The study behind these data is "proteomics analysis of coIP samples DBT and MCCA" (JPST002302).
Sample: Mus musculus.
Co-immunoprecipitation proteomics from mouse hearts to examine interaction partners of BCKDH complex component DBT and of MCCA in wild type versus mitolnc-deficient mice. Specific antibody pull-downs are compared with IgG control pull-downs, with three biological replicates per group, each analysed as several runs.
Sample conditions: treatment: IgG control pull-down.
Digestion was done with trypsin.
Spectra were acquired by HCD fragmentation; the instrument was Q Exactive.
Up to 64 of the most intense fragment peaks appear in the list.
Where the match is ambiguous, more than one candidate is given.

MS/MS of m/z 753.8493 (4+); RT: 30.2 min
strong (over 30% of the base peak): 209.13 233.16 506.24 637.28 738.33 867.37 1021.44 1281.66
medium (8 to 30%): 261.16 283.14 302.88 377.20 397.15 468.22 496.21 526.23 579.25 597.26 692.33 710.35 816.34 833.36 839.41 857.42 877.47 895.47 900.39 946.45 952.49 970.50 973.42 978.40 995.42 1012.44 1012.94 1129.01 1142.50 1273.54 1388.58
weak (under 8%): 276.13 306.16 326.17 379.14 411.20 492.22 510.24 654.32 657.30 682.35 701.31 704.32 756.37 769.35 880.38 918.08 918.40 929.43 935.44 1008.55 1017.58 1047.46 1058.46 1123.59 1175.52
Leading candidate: FLSN(+0.98)GHVTIPGQQDKDMFQETMEAMR as its M+1 isotope
Estimated probability: 0.90
PTMs: deamidation on N4; Formula: C128H199N35O43S3; Theoretical neutral mass: 3010.3623 Da; Backbone bonds with an ion: 16 of 25; Organism: Mus musculus; Measured neutral mass: 3011.368 Da (M+1 peak); Order not fixed by the main ion series: F1-L2, S3-H6, P10-Q12, Q13-K15, M25-R26
Fragment annotation: a2 (233.16) | b2 (261.16) | int. FQ (276.13) | int. PGQ (283.14) | y2 (306.16) | y3 (377.20) | int. SN(+0.98)GH (397.15) | int. PGQQ (411.20) | y4 (506.24) | int. PGQQD (526.23) | y5 (637.28) | int. PGQQDK (654.32) | b6 (657.30) | y6 (738.33) | b7 (756.37) | b8-H2O (839.41) | b8 (857.42) | y7 (867.37) | y14++ (880.38) | b17++ (935.44) | b9-H2O (952.49) | b9 (970.50) | y8-NH3 (978.40) | y8 (995.42) | y17-H2O++ (1012.44) | y17-NH3++ (1012.94) | y17++ (1021.44) | b20-NH3++ (1129.01) | y9 (1142.50) | y10 (1273.54) | y11 (1388.58)